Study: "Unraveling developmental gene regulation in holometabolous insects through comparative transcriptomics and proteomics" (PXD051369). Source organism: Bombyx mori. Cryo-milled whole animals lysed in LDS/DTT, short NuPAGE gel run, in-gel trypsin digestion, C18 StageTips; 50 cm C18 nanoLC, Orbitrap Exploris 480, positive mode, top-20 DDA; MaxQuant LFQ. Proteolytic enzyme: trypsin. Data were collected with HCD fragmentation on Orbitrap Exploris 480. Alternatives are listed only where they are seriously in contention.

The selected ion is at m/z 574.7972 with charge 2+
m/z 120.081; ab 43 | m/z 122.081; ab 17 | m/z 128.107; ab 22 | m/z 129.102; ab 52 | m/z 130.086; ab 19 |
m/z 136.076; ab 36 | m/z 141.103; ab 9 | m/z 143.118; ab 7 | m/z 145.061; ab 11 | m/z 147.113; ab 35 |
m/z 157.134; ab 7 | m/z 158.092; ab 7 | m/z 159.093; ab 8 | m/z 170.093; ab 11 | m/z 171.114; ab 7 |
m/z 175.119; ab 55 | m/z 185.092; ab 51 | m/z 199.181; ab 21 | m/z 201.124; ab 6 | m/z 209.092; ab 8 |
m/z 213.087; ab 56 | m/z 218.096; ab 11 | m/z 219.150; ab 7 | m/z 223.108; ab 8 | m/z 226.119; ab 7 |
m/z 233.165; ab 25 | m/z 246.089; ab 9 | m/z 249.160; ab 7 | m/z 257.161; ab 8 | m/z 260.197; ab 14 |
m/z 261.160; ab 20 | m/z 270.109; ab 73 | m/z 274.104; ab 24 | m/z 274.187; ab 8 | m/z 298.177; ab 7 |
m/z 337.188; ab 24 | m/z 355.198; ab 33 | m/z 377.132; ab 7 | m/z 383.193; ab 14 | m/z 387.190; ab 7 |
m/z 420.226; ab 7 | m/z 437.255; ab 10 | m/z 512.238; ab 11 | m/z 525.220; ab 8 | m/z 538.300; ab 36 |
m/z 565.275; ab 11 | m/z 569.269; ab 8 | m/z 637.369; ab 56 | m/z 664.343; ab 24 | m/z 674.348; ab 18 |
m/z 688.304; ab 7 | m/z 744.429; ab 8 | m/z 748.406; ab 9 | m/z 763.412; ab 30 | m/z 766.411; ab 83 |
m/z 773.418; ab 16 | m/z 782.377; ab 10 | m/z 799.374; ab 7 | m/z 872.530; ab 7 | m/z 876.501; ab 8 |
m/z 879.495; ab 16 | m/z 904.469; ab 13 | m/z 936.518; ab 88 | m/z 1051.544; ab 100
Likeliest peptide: PDGLEVTYVR [probable]
Chemical formula: C51H81N13O17 | Calculated mass: 1147.5873 Da | Error: -6.5 ppm | Matched intensity: 56% | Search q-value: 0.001 | Measured neutral mass: 1147.580 Da | Specificity: one end was not made by the enzyme | Order not fixed by the main ion series: none
Peak identities: 175.119 y1, 274.187 y2, 437.255 y3, 538.300 y4, 637.369 y5, 766.411 y6, 879.495 y7, 936.518 y8, 1051.544 y9, 213.087 b2, 270.109 b3, 383.193 b4, 512.238 b5, 158.092 y1-17, 257.161 y2-17, 420.226 y3-17, 748.406 y6-18, 185.092 a2, 355.198 a4, 143.118 int(GL-28), 171.114 int(GL), 201.124 int(VT), 136.076 immonium Y